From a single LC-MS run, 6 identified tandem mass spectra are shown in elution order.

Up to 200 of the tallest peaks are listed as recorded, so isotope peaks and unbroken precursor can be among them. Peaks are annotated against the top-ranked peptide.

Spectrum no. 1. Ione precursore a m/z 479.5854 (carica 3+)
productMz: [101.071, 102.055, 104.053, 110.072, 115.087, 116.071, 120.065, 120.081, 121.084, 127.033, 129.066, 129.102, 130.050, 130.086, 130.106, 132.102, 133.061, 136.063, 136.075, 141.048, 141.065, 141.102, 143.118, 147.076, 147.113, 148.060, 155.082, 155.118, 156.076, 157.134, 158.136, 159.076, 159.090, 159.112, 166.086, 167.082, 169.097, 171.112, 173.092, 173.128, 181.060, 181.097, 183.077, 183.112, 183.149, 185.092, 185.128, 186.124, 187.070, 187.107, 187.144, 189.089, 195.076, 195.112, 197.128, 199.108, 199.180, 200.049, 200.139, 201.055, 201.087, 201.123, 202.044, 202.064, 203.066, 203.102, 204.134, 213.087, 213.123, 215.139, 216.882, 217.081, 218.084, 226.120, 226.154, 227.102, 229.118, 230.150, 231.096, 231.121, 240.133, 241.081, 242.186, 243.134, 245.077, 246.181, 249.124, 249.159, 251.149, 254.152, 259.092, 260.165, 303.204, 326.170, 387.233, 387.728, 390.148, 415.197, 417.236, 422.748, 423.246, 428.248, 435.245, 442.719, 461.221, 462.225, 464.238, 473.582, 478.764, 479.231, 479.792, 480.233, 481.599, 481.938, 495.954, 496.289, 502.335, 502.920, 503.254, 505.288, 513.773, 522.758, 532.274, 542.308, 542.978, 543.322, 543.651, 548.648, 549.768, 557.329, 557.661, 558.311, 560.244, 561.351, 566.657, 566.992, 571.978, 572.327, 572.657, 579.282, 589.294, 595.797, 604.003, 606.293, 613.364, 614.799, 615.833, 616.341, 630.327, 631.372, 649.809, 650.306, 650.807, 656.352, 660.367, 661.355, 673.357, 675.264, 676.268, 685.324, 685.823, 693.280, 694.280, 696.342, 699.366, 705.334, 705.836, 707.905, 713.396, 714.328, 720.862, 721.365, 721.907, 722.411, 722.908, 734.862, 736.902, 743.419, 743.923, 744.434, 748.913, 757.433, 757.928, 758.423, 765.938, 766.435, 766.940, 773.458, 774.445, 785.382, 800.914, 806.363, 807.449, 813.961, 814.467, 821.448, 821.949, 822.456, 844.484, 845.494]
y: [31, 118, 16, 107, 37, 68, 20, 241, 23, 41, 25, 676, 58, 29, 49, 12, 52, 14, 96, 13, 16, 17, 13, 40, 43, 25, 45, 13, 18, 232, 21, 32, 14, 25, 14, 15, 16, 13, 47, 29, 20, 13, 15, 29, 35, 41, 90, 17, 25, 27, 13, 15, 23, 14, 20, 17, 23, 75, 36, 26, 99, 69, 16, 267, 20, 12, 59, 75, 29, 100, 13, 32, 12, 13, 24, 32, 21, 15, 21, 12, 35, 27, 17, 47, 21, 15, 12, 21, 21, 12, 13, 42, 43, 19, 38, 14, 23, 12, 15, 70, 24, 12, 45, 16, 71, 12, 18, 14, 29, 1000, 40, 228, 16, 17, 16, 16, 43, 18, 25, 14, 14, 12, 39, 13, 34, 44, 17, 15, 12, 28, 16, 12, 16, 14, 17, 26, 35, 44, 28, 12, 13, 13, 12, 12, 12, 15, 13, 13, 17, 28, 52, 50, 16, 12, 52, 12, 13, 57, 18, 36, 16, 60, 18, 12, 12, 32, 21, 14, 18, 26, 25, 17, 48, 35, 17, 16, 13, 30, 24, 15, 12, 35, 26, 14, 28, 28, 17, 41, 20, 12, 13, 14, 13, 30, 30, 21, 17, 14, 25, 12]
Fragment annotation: 129.102 y1-H2O+, 102.055 a1+, 136.075 immonium Y, 693.280 b5+, 204.134 y2+, 675.264 b5-H2O+, 130.106 y1-H2O+ iso1, 303.204 y3+, 502.335 y5+, 147.113 y1+, 130.086 y1-NH3+, 631.372 y6+, 187.107 y2-NH3+, 241.081 b2-H2O+, 231.096 a2+, 676.268 b5-H2O+ iso1, 694.280 b5+ iso1, 186.124 y2-H2O+, 560.244 b4-H2O+, 473.582 precursor-H2O+++, 806.363 b6+, 259.092 b2+, 613.364 y6-H2O+, 415.197 b3+
Leading candidate: EERYDLEAKVGK, 90%
Modified residues: none
Molecular formula: C62H101N17O22
Measured neutral mass: 1435.734 Da
Order not fixed by the main ion series: Y4-D5, A8-K9

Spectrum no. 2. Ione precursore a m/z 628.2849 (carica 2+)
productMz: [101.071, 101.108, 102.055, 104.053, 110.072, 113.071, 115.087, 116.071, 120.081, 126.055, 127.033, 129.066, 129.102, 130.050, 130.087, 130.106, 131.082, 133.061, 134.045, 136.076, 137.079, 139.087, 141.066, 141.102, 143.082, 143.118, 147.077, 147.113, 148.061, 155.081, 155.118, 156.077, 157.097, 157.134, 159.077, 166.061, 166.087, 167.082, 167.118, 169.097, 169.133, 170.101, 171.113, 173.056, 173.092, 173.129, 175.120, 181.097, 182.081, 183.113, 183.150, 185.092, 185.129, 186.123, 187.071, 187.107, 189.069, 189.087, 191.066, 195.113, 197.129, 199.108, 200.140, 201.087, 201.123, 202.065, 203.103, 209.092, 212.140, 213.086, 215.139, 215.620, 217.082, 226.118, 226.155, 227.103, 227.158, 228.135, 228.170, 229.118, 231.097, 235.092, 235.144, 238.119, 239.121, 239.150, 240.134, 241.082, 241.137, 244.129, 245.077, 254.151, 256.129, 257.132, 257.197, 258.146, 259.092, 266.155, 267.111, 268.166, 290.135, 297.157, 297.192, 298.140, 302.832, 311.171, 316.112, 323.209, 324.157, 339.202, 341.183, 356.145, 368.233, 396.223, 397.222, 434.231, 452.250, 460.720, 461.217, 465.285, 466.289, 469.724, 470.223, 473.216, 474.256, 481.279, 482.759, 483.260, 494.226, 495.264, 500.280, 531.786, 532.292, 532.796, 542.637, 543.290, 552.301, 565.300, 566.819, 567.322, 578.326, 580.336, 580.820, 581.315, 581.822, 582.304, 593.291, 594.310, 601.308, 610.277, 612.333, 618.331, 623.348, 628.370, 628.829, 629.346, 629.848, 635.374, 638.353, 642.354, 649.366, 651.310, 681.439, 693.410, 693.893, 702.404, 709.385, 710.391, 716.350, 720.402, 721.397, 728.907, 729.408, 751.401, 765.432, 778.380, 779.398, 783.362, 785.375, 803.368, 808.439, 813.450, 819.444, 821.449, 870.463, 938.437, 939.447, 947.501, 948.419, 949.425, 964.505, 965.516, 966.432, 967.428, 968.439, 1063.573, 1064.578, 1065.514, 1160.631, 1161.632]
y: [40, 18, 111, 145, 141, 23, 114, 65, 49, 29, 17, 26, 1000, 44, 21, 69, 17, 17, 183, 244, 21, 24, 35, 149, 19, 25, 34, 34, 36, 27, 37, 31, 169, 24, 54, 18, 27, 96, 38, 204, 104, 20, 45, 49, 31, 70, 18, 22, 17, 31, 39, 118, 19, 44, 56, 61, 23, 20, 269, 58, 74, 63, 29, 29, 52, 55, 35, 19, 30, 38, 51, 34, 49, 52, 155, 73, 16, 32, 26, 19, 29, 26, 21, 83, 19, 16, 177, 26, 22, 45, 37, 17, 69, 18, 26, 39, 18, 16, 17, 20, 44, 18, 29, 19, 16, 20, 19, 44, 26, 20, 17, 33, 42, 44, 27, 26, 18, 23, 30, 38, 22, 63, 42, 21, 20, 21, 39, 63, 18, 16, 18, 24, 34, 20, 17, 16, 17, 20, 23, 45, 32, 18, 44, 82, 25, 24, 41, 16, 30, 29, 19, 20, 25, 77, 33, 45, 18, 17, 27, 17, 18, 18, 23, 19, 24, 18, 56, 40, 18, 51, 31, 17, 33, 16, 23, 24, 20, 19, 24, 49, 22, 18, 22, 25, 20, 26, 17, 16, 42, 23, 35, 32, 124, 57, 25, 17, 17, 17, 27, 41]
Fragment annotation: 129.102 a2+, 191.066 y2+, 136.076 immonium Y, 134.045 y1+, 157.097 b2+, 104.053 immonium M, 966.432 b9+, 130.106 a2+ iso1, 967.428 b9+ iso1, 803.368 b8+, 173.056 y2-H2O+, 290.135 y3+, 948.419 b9-H2O+, 101.071 immonium Q, 601.308 b6+, 938.437 a9+, 968.439 b9+ iso2, 139.087 b2-H2O+, 949.425 b9-H2O+ iso1, 137.079 immonium Y iso1, 473.216 b5+, 101.108 immonium K, 494.226 internal KDSY, 1065.514 b10+, 939.447 a9+ iso1
Leading candidate: VGMGQKDSYVGD, 99%
Modified residues: none
Molecular formula: C52H82N14O20S
Measured neutral mass: 1254.555 Da
Order not fixed by the main ion series: V1-G2, M3-Q5, D7-S8

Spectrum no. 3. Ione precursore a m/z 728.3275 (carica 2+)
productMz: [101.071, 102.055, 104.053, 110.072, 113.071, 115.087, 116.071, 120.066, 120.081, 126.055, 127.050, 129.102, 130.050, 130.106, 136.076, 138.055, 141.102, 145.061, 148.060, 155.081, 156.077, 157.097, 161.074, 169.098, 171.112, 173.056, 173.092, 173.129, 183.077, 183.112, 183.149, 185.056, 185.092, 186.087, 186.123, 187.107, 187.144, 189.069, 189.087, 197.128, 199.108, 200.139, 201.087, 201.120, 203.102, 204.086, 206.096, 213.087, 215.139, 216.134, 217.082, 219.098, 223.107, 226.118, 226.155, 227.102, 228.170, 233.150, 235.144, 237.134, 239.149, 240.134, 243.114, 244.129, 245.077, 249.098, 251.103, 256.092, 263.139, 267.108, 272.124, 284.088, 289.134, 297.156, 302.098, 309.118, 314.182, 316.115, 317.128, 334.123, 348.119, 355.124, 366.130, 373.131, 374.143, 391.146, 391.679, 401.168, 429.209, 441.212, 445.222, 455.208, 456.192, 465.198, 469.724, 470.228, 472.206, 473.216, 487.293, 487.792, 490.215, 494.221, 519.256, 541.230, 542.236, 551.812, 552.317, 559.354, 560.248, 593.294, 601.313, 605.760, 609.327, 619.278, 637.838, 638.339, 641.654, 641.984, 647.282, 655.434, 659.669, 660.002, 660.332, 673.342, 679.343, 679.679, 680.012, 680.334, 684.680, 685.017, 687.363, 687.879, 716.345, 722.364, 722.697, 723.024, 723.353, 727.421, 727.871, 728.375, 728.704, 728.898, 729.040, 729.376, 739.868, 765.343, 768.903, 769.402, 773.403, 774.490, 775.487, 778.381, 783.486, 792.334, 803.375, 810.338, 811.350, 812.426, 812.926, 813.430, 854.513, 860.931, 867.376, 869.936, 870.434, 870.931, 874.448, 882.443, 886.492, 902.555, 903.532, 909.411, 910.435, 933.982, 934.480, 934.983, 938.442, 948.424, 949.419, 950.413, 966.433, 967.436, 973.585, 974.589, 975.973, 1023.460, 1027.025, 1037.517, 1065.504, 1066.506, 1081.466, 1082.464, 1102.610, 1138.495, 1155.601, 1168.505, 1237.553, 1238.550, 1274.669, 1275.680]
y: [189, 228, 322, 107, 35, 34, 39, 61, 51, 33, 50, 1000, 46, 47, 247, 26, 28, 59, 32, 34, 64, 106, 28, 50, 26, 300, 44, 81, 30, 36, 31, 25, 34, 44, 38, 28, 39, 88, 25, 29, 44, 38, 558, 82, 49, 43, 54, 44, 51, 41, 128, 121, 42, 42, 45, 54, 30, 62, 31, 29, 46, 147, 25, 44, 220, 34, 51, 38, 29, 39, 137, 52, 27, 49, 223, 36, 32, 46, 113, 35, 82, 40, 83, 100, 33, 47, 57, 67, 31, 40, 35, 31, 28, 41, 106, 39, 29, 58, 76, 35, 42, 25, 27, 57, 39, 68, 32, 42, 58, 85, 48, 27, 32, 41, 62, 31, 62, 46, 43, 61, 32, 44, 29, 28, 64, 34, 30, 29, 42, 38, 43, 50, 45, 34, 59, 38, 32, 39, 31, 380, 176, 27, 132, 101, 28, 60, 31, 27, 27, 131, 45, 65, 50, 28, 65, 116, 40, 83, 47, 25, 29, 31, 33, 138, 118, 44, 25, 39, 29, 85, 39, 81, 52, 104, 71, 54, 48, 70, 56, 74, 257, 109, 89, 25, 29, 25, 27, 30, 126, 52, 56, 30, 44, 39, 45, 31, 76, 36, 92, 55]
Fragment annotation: 129.102 a2+, 201.087 y2-H2O+, 104.053 immonium M, 966.433 b9+, 136.076 immonium Y, 102.055 immonium E, 302.098 internal GDE, 101.071 immonium Q, 272.124 internal VGD, 1065.504 b10+, 219.098 y2+, 317.128 internal MGQ, 967.436 b9+ iso1, 157.097 b2+, 373.131 y4-H2O+, 366.130 internal DSY, 348.119 internal DSY-H2O, 1237.553 b12+, 948.424 b9-H2O+, 401.168 internal VGDE, 803.375 b8+, 473.216 b5+, 949.419 b9-H2O+ iso1, 1066.506 b10+ iso1, 284.088 internal GDE-H2O, 601.313 b6+, 938.442 a9+, 391.146 y4+, 130.106 a2+ iso1, 316.115 y3-H2O+, 716.345 b7+, 490.215 y5+, 619.278 b12++, 465.198 internal DSYV, 1238.550 b12+ iso1, 334.123 y3+, 445.222 a5+, 314.182 internal GQK, 1168.505 y11+, 455.208 b5-H2O+, 429.209 internal GQKD, 472.206 y5-H2O+, 456.192 b5-NH3+, 494.221 internal KDSY
Leading candidate: VGMGQKDSYVGDEA, 99%
Modified residues: none
Molecular formula: C60H94N16O24S
Measured neutral mass: 1454.640 Da
Order not fixed by the main ion series: V1-G2, G4-Q5, E13-A14

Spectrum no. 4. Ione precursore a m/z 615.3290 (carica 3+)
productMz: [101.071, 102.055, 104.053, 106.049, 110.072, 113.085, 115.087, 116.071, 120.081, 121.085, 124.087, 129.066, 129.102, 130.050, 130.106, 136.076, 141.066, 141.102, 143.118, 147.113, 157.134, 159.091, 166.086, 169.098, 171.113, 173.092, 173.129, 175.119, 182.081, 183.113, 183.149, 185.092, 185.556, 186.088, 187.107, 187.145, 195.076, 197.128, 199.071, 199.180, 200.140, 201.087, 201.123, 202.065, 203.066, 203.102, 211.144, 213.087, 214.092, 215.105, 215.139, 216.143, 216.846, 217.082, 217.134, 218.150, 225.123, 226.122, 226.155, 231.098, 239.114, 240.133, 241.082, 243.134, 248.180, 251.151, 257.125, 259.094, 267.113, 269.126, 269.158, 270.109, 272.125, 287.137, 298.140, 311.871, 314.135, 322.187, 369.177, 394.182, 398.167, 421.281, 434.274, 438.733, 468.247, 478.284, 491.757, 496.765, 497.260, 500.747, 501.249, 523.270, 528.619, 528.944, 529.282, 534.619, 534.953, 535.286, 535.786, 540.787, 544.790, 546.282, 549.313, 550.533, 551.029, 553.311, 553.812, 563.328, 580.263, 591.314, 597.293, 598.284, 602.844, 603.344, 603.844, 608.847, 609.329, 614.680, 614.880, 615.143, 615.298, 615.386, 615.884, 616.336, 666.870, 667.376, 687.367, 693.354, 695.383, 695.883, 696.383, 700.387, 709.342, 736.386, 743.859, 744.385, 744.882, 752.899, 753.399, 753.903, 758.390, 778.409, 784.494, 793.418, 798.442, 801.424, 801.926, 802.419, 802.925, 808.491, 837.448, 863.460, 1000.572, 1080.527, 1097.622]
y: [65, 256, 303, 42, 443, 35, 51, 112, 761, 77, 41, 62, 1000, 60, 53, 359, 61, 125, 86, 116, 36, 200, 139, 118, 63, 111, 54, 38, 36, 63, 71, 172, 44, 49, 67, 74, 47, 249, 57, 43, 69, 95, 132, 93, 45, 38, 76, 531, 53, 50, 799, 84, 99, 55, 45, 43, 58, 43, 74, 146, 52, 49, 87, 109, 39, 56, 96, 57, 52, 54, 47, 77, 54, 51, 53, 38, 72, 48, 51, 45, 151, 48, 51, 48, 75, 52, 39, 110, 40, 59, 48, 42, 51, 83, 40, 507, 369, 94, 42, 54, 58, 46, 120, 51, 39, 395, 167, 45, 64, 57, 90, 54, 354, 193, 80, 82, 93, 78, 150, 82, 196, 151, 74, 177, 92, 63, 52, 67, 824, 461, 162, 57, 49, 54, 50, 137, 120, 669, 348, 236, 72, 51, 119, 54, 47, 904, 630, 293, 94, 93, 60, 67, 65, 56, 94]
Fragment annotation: 801.424 y14++, 695.383 y12++, 215.139 a2+, 120.081 immonium F, 752.899 y13++, 801.926 y14++ iso1, 534.619 y14+++, 695.883 y12++ iso1, 553.311 y9++, 534.953 y14+++ iso1, 602.844 y10++, 753.399 y13++ iso1, 102.055 a1+, 753.903 y13++ iso2, 603.344 y10++ iso1, 553.812 y9++ iso1, 696.383 y12++ iso2, 398.167 internal PDGQ, 744.385 y13-NH3++, 744.882 y13-NH3++ iso1, 496.765 y8++, 243.134 b2+, 535.286 y14+++ iso2, 609.329 precursor-H2O+++, 666.870 y11++, 216.143 a2+ iso1, 603.844 y10++ iso2, 270.109 internal PDG, 121.085 immonium F iso1, 101.071 immonium Q, 667.376 y11++ iso1, 544.790 y9-NH3++, 225.123 b2-H2O+, 478.284 y3+, 322.187 y2+, 175.119 y1+
Leading candidate: ELPDGQVITIGNERFR, 99%
Modified residues: none
Molecular formula: C80H130N24O26
Measured neutral mass: 1842.965 Da
Order not fixed by the main ion series: E1-L2, T9-E13

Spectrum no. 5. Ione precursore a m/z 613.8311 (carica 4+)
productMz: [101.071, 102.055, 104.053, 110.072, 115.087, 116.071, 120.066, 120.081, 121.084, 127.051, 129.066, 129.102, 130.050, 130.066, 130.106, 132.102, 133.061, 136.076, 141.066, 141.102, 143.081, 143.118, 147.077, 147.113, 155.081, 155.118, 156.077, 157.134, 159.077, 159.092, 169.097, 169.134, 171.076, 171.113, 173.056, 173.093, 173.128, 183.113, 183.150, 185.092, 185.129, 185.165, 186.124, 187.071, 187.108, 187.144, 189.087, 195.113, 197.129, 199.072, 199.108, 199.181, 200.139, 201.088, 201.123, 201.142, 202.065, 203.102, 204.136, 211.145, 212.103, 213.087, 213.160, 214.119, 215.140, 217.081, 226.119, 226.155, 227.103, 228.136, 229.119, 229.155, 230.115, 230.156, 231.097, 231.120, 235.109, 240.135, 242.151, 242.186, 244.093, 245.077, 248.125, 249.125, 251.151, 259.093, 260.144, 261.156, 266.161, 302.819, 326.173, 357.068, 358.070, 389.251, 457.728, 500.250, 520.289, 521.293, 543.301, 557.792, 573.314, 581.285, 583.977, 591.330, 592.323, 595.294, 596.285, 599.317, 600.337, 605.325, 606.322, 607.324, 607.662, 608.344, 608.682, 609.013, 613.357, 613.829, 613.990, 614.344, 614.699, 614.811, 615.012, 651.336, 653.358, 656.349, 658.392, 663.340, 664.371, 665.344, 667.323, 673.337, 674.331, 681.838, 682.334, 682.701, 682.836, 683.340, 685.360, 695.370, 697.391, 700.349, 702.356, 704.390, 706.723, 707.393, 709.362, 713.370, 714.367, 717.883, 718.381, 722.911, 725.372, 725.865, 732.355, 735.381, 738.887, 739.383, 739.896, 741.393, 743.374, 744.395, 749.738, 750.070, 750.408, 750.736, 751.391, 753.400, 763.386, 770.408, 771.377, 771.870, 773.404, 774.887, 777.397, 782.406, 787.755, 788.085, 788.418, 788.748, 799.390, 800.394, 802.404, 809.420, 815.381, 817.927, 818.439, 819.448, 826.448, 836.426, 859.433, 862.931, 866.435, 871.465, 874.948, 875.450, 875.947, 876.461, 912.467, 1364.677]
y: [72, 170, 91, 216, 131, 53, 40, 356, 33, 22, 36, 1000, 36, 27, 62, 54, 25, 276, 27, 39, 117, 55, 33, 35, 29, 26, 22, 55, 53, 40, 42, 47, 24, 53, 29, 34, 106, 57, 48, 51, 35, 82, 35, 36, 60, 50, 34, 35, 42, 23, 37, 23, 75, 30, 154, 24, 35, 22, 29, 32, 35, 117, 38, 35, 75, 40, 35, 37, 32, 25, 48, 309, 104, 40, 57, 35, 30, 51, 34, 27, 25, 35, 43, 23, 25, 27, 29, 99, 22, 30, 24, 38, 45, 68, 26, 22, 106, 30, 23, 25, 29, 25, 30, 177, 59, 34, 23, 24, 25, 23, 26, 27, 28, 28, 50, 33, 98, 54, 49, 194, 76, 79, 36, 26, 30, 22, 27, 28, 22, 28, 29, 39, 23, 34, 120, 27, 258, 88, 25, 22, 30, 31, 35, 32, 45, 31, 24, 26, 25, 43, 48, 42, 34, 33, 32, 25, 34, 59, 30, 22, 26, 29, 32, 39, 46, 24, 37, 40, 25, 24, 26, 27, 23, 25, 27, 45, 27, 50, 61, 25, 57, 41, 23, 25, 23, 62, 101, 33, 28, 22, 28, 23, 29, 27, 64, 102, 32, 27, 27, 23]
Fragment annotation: 129.102 y1-H2O+, 110.072 immonium H, 591.330 y6+, 102.055 immonium E, 201.123 b2+, 520.289 y5+, 173.128 a2+, 875.450 b15++ iso1, 818.439 y8+, 261.156 y3+, 104.053 immonium M, 101.071 immonium Q, 389.251 y4+, 874.948 b15++, 130.106 y1-H2O+ iso1, 817.927 b14++, 187.108 y2-NH3+, 183.113 b2-H2O+, 613.829 precursor++++, 718.381 y19+++, 717.883 b12++, 753.400 b13++, 751.391 y20+++, 186.124 y2-H2O+, 147.113 y1+, 819.448 y8+ iso1, 875.947 b15++ iso2, 653.358 b11++, 521.293 y5+ iso1, 204.136 y2+, 866.435 b15-NH3++, 744.395 b13-H2O++, 809.420 b14-NH3++, 709.362 b12-NH3++
Leading candidate: VTVKDLQHRLDEAENLAMKGGK, 99%
Modified residues: none
Molecular formula: C104H178N32O34S
Measured neutral mass: 2451.295 Da
Order not fixed by the main ion series: V1-T2, K4-D11

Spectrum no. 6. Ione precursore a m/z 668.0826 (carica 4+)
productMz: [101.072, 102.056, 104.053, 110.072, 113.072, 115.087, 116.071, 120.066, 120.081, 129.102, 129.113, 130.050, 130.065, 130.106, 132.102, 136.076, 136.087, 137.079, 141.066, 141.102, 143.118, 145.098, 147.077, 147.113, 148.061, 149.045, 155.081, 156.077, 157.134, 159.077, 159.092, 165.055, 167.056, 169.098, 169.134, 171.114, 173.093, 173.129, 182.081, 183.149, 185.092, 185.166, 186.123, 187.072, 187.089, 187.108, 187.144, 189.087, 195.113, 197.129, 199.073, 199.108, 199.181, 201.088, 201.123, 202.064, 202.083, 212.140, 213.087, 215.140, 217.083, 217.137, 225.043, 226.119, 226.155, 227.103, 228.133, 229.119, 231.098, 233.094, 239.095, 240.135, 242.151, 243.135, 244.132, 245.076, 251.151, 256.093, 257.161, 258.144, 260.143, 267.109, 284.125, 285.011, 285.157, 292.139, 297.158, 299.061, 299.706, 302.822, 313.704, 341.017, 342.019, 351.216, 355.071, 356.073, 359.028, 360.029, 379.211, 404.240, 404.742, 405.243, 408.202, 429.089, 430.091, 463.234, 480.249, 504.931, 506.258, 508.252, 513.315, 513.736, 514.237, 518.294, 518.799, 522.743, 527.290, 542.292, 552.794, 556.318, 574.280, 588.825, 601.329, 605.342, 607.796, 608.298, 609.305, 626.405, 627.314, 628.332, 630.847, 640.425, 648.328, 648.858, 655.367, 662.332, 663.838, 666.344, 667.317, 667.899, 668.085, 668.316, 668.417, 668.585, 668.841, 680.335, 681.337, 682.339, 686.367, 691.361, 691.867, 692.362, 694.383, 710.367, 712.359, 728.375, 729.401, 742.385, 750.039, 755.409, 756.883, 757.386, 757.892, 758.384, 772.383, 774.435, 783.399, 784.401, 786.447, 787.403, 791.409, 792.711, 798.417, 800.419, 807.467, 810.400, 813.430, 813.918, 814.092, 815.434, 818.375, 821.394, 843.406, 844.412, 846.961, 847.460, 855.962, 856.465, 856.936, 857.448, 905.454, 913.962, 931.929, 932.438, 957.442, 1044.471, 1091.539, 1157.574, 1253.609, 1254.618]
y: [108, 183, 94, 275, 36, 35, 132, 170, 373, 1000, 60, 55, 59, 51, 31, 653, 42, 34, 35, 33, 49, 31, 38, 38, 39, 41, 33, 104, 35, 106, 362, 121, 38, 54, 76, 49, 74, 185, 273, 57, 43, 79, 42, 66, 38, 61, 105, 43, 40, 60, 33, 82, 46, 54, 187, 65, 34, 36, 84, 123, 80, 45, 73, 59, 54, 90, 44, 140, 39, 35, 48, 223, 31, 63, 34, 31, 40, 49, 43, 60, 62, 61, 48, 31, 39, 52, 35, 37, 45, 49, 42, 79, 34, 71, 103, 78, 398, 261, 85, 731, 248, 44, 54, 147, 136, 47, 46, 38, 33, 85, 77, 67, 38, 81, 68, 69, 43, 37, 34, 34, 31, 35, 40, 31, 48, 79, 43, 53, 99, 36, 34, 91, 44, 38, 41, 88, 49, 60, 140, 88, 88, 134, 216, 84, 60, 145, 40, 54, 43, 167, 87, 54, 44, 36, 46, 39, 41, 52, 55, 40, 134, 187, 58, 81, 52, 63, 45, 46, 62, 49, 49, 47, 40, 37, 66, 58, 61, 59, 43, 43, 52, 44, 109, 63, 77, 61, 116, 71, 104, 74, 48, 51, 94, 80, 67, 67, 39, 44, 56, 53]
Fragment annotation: 404.240 y6++, 136.076 immonium Y, 110.072 immonium H, 182.081 y1+, 404.742 y6++ iso1, 757.386 y12++ iso1, 102.056 immonium E, 691.361 y11++, 680.335 b7+, 756.883 y12++, 843.406 b8+, 101.072 a2+, 856.936 y14++, 627.314 y10++, 931.929 b17++, 104.053 immonium M, 668.085 precursor++++, 662.332 b7-H2O+, 691.867 y11++ iso1, 508.252 b5+, 379.211 b4+, 518.294 y8++, 932.438 b17++ iso1, 513.315 internal DIRK, 351.216 a4+, 522.743 b10++, 518.799 y8++ iso1, 957.442 b9+, 1044.471 b10+, 513.736 b10-H2O++, 807.467 y6+, 844.412 b8+ iso1, 813.430 y13++, 129.113 immonium R, 757.892 y12++ iso2, 1253.609 y10+, 692.362 y11++ iso2, 1254.618 y10+ iso1, 913.962 y15++, 663.838 precursor-NH3++++, 905.454 y15-NH3++, 607.796 y20++++, 405.243 y6++ iso2, 1157.574 b11+, 694.383 y5+, 681.337 b7+ iso1, 514.237 b10-H2O++ iso1, 504.931 y12+++, 137.079 immonium Y iso1, 242.151 b3+
Leading candidate: AGIHETAYNSIMKCDIDIRKDLY, 99%
Modified residues: none
Molecular formula: C116H185N31O37S2
Measured neutral mass: 2668.301 Da
Order not fixed by the main ion series: A1-I3, T6-A7, C14-D15, I16-D17, R19-L22

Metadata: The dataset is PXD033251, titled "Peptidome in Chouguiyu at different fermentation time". The sample originates from Siniperca chuatsi. Recorded for this sample: material: fermented fish (Chouguiyu); treatment: spontaneous fermentation; time: 8 days fermentation; extract: peptide extract (0.01 M HCl, ethanol deproteinised). Undigested sample; no protease applied. Which instrument and fragmentation? Q Exactive HF and HCD.